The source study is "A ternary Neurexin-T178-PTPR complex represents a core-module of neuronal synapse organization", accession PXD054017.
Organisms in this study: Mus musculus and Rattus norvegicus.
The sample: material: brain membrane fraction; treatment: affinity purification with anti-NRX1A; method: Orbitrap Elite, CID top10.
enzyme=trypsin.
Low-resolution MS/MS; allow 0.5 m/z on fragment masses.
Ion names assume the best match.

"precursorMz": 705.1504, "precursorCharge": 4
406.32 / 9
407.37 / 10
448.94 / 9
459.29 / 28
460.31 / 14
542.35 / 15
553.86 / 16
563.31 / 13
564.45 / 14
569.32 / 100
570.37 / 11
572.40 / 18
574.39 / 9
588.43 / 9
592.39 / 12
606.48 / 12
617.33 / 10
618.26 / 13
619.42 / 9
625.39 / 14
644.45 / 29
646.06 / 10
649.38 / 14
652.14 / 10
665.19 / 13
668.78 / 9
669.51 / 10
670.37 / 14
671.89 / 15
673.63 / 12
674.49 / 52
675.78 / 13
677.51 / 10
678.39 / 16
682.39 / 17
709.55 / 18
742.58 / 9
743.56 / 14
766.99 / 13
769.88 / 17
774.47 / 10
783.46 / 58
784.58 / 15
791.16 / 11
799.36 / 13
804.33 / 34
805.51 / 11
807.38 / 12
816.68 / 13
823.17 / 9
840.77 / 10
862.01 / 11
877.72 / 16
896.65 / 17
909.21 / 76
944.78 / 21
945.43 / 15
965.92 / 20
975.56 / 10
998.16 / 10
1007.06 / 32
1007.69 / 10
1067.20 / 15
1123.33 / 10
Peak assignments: y4 at 406.32, y5 +Y at 569.32, y6 +I at 682.39, y7 +T at 783.46, y8++ +L at 448.94, b5 at 542.35, b11++ at 564.45, y5 isotope at 570.37, y7 isotope at 784.58
Peptide call: [Carbamidomethyl]-SKGVILNISSASGMLPVPLLTIYSATK 35%
Neutral mass: 2816.572 Da